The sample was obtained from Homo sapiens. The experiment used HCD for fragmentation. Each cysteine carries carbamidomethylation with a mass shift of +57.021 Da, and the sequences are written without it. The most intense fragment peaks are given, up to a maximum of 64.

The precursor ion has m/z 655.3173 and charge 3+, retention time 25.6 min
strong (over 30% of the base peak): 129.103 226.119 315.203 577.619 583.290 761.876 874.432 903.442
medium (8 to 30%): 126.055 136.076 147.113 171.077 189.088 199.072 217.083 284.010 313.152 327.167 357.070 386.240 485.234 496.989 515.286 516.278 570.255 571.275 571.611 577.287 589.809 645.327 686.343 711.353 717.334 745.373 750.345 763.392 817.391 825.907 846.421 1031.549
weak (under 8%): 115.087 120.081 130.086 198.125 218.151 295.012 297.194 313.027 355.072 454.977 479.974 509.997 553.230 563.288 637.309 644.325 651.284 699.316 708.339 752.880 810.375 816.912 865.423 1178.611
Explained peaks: y1 at 147.113, y2 at 218.151, y3 at 315.203, y4 at 386.240, y5 at 515.286, y6 at 644.325, y7 at 745.373, y8 at 846.421, y9 at 903.442, y10 at 1031.549, y10²⁺ at 516.278, y11 at 1178.611, y11²⁺ at 589.809, y13²⁺ at 711.353, y14²⁺ at 761.876, y15²⁺ at 825.907, y16²⁺ at 874.432, y16³⁺ at 583.290, b2 at 217.083, y1-H2O at 129.103, y1-NH3 at 130.086, y3-H2O at 297.194, y12-H2O²⁺ at 645.327, y14-H2O²⁺ at 752.880, y15-NH3²⁺ at 817.391, y16-H2O²⁺ at 865.423, b2-H2O at 199.072, a2 at 189.088, internal-PQ-CO at 198.125, internal-PQ at 226.119, internal-SPQ at 313.152, internal-PQT at 327.167, internal-PQTNE at 570.255, immonium F at 120.081
Best candidate: ESPQTNEFKGTTEEAPAK
Est. probability: 0.99
Lower-ranked matches: none
Elemental formula: C83H130N22O33
Calculated monoisotopic mass: 1962.9171 Da
Precursor mass error: +6.6 ppm
Protein: Phosphatidylinositol 3,4,5-trisphosphate 3-phosphatase TPTE2 (TPTE2, Q6XPS3)
Protein's organism: Homo sapiens